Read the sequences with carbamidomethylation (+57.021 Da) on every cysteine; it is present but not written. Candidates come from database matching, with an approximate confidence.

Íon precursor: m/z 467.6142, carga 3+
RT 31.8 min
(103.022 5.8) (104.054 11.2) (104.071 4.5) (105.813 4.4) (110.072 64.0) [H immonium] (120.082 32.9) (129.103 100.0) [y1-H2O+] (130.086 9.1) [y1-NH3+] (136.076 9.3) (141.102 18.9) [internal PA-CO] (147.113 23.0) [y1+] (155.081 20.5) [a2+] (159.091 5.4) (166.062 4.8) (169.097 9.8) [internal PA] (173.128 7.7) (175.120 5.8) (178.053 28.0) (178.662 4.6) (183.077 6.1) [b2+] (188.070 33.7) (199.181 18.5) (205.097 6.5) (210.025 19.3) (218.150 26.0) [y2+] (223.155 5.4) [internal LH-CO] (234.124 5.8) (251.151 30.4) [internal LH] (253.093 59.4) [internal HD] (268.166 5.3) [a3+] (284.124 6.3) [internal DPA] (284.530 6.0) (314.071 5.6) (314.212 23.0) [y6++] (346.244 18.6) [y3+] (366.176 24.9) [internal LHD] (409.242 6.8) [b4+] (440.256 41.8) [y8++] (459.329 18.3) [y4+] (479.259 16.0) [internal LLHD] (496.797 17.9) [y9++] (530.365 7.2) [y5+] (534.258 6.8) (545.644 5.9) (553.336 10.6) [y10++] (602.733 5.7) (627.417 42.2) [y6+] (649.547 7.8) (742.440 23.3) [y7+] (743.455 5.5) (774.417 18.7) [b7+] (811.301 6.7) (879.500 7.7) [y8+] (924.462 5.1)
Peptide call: (-17.03)-QAILLHDPAIKAK - secure
Modified residues: cyclisation to pyroglutamate on the N-terminus
Molecular formula: C65H109N17O17
Explained intensity: 72%
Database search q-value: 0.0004
Stretches of unproven order: Q1-A2

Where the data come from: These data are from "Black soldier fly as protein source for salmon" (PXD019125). Sample: Salmo salar. Recorded for this sample: material: skin mucus; time: 7 weeks of feeding. The peptides come from proteins digested with trypsin. Instrument = Q Exactive; fragmentation = HCD.